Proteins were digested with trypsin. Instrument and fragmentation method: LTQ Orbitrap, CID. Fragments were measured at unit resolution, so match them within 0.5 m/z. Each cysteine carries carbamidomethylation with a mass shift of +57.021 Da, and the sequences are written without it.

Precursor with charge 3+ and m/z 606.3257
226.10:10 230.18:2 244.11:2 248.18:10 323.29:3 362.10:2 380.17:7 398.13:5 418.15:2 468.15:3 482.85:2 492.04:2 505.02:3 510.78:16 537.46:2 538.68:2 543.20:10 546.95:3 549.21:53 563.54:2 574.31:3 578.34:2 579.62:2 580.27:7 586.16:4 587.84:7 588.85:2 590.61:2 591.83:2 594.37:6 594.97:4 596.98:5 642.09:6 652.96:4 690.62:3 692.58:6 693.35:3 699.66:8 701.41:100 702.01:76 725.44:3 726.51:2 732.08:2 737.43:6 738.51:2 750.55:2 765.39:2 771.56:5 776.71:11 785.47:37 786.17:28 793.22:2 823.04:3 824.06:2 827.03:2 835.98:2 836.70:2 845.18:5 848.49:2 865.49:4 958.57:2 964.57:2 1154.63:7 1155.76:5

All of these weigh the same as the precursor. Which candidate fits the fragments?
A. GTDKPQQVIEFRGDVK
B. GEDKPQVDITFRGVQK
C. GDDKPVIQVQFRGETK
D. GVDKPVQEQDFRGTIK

Answer: C
The b and y ions that match come to 5 for A, 5 for B, 15 for C and 8 for D.

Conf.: 0.99
Fragment annotation: y2-H2O at 230.18; y2 at 248.18; b4-H2O at 398.13; y13+++ at 510.78; y14-H2O+++ at 543.20; y9++ at 546.95; y14+++ at 549.21; y11++ at 652.96; y12++ at 701.41; b7 at 725.44; y6 at 737.43; y6 M+1 at 738.51; y13++ at 765.39; b14-H2O++ at 776.71; b14++ at 785.47; y14++ at 823.04; b15++ at 835.98; y7 at 865.49; y8 at 964.57